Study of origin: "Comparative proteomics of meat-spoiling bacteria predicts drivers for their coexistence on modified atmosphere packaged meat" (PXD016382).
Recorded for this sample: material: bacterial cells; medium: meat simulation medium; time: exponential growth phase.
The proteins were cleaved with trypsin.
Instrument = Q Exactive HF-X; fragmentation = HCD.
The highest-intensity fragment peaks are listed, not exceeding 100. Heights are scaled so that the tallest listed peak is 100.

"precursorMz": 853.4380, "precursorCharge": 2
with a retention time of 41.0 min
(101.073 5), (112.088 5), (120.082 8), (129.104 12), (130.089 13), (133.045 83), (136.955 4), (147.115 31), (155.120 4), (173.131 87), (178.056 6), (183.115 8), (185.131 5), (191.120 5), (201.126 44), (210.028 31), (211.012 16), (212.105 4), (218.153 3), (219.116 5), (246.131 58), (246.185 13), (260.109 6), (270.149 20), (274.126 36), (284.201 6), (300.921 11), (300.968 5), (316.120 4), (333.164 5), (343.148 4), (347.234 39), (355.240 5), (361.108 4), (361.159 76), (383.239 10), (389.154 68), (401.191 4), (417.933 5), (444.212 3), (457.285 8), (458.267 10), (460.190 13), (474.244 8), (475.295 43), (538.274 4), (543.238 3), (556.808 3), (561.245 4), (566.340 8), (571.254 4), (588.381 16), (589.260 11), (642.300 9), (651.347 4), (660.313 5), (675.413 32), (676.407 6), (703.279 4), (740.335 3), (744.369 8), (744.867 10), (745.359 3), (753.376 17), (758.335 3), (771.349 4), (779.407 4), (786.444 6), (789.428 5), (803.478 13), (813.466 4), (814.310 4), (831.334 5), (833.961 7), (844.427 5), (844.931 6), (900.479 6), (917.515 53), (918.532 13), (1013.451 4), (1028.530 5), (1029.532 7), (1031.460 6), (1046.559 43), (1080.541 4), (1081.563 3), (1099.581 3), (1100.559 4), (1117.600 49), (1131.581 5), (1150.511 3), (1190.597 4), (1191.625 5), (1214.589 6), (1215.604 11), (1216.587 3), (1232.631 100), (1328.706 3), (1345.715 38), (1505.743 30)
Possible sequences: {"TVC[Carbamidomethyl]LDAENQSIQTVK": 0.99}
Molecular formula: C70H120N20O27S
Precursor error: +15.3 ppm
Intensity explained: 78%
Source protein: Class I SAM-dependent methyltransferase (CNY62_07780, A0A1D2KBM4)
Residues: 91-105
Protein's organism: Brochothrix thermosphacta
Observed mass: 1704.861 Da
Stretches of unproven order: T1-V2
What each peak is:
m/z 101.073: immonium Q
m/z 129.104: y1-H2O
m/z 130.089: y1-NH3
m/z 133.045: immonium C(cam)
m/z 147.115: y1
m/z 173.131: a2
m/z 183.115: b2-H2O
m/z 201.126: b2
m/z 246.131: C[Carbamidomethyl]L-CO internal
m/z 246.185: y2
m/z 260.109: VC[Carbamidomethyl] internal
m/z 274.126: C[Carbamidomethyl]L internal
m/z 316.120: DAE internal
m/z 333.164: a3
m/z 343.148: b3-H2O
m/z 347.234: y3
m/z 361.159: b3
m/z 389.154: C[Carbamidomethyl]LD internal
m/z 457.285: y4-H2O
m/z 458.267: y4-NH3
m/z 460.190: C[Carbamidomethyl]LDA internal
m/z 474.244: b4
m/z 475.295: y4
m/z 588.381: y5
m/z 642.300: b6-H2O
m/z 660.313: b6
m/z 675.413: y6
m/z 744.369: y13-H2O++
m/z 744.867: y13-NH3++
m/z 753.376: y13++
m/z 771.349: b7-H2O
m/z 786.444: y7-NH3
m/z 803.478: y7
m/z 844.427: precursor-H2O++
m/z 844.931: precursor-NH3++
m/z 917.515: y8
m/z 1013.451: b9-H2O
m/z 1029.532: y9-NH3
m/z 1031.460: b9
m/z 1046.559: y9
m/z 1099.581: y10-H2O
m/z 1117.600: y10
m/z 1215.604: y11-NH3
m/z 1232.631: y11
m/z 1345.715: y12
m/z 1505.743: y13